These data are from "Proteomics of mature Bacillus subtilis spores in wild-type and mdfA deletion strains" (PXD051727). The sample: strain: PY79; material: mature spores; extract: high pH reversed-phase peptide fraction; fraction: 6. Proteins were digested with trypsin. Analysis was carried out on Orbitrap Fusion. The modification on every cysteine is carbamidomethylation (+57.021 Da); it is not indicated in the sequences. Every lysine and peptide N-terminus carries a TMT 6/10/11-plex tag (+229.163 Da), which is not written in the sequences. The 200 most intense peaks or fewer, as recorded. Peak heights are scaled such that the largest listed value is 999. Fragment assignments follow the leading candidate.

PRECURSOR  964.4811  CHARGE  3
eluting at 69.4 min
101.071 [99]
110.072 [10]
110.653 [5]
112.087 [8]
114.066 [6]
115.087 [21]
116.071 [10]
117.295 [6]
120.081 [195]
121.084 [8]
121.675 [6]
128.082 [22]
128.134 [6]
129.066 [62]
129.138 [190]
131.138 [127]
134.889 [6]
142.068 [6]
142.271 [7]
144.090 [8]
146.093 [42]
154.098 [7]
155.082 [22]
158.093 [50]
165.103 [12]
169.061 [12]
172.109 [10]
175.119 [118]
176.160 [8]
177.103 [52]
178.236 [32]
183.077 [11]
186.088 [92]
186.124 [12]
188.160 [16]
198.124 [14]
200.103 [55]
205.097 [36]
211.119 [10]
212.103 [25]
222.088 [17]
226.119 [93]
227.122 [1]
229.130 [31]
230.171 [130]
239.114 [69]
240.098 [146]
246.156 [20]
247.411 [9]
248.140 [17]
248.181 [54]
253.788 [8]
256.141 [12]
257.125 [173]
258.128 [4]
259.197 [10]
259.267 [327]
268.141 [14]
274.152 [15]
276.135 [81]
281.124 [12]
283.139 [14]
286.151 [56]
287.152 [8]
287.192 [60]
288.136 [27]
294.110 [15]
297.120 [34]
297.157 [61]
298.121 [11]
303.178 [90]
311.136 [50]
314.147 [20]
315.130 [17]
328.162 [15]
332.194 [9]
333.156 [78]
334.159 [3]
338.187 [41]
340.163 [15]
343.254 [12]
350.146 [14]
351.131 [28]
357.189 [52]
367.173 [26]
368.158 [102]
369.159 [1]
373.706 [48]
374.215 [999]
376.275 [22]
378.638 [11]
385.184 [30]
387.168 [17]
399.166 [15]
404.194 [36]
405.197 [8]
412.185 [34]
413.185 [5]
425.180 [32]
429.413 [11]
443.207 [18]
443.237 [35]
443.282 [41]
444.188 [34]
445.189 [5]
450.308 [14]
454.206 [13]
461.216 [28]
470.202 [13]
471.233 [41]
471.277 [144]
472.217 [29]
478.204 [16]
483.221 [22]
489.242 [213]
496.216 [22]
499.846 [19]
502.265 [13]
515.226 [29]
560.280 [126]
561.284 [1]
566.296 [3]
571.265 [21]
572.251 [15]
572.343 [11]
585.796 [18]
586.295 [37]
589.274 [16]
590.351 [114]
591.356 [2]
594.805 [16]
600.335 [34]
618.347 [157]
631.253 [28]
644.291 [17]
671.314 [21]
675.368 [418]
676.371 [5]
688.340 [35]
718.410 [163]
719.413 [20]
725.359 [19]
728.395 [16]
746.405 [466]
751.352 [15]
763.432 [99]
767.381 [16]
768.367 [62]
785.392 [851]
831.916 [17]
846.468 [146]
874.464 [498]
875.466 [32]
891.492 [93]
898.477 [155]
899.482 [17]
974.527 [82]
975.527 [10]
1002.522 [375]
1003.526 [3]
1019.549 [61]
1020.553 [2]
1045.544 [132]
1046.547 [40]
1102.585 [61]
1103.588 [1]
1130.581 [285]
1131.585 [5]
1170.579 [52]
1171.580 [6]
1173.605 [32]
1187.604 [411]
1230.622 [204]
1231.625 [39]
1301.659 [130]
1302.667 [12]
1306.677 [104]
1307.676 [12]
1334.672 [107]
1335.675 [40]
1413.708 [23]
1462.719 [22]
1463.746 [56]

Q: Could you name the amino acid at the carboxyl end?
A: Arginine (R).

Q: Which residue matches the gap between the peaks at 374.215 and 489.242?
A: Subtraction gives 115.027, which matches the residue mass of asparagine (N) with deamidation (115.027).

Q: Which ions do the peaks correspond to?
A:
ion	m/z
imm Q	101.071
imm R-NH3	112.087
imm F	120.081
imm F isotope	121.084
reporter	128.134
internal GA	129.066
reporter	129.138
reporter	131.138
y1-NH3	158.093
internal AQ-CO	172.109
y1	175.119
internal FG-CO	177.103
internal QG	186.088
internal PQ-CO	198.124
internal AQ	200.103
internal FG	205.097
internal PQ	226.119
internal PQ isotope	227.122
y2-NH3	229.130
tag ion	230.171
y2	246.156
internal FQ-CO	248.140
internal QQ	257.125
internal QQ isotope	258.128
a1	259.197
internal FQ	276.135
y3-NH3	286.151
y3-NH3 isotope	287.152
b1	287.192
internal PQA	297.157
y3	303.178
internal QQG	314.147
internal QAN(+0.98)	315.130
internal AQQ	328.162
internal QGF	333.156
internal QGF isotope	334.159
y4-NH3	357.189
y4	374.215
internal QQQ	385.184
internal FQQ	404.194
internal FQQ isotope	405.197
internal PQAN(+0.98)	412.185
internal PQAN(+0.98) isotope	413.185
a3	443.282
internal QQGF	461.216
b3	471.277
y5-NH3	472.217
internal PQAN(+0.98)A	483.221
y5	489.242
y6	560.280
y6 isotope	561.284
a4	590.351
a4 isotope	591.356
b4-H2O	600.335
b4	618.347
y7-NH3	671.314
b5	675.368
b5 isotope	676.371
y7	688.340
a6	718.410
a6 isotope	719.413
b6-H2O	728.395
b6	746.405
y8-NH3	768.367
y8	785.392
a7	846.468
b7	874.464
b7 isotope	875.466
y9	898.477
y9 isotope	899.482
a8	974.527
a8 isotope	975.527
b8	1002.522
b8 isotope	1003.526
y10	1045.544
y10 isotope	1046.547
a9	1102.585
a9 isotope	1103.588
b9	1130.581
b9 isotope	1131.585
b10-NH3	1170.579
b10-NH3 isotope	1171.580
y11	1173.605
b10	1187.604
y12	1230.622
y12 isotope	1231.625
y13	1301.659
y13 isotope	1302.667
a11	1306.677
a11 isotope	1307.676
b11	1334.672
b11 isotope	1335.675
b12	1462.719

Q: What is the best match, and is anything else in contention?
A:
1. GPSFGAQQQGFQQAGQFLPQAN(+0.98)AGAR	high, 99%

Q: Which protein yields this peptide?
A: Uncharacterized protein YqfQ (yqfQ, P54474), residues 35 to 60.